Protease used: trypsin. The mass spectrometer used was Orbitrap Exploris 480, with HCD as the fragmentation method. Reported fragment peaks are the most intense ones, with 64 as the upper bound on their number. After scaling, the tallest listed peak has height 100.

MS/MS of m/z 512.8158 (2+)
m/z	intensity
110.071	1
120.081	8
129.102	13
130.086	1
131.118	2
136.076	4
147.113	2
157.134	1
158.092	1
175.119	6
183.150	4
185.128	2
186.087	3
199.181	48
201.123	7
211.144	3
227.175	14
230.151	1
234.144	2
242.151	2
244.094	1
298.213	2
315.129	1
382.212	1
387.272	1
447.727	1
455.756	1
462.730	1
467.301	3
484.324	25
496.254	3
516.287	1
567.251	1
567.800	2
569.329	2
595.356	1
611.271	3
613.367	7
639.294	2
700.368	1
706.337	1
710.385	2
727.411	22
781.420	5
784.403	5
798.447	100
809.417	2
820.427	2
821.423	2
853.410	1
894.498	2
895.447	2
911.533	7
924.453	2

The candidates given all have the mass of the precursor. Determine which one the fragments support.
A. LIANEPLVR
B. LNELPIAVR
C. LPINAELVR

The peptide is LIANEPLVR (A). Per candidate, the matched b and y ions number 9 for A, 2 for B and 4 for C.

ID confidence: fairly high, 90%
Fragment matches:
| m/z | ion |
|---|---|
| 798.447 | y7 |
| 199.181 | a2 |
| 484.324 | y4 |
| 727.411 | y6 |
| 227.175 | b2 |
| 613.367 | y5 |
| 911.533 | y8 |
| 175.119 | y1 |
| 781.420 | y7-NH3 |
| 183.150 | internal-PL-CO |
| 467.301 | y4-NH3 |
| 186.087 | internal-AN |
| 211.144 | internal-PL |
| 298.213 | b3 |
| 894.498 | y8-NH3 |
| 185.128 | internal-IA |
| 710.385 | y6-NH3 |
| 595.356 | y5-H2O |
| 158.092 | y1-NH3 |
| 315.129 | internal-ANE |
| 244.094 | internal-NE |
| 387.272 | y3 |
| 157.134 | internal-IA-CO |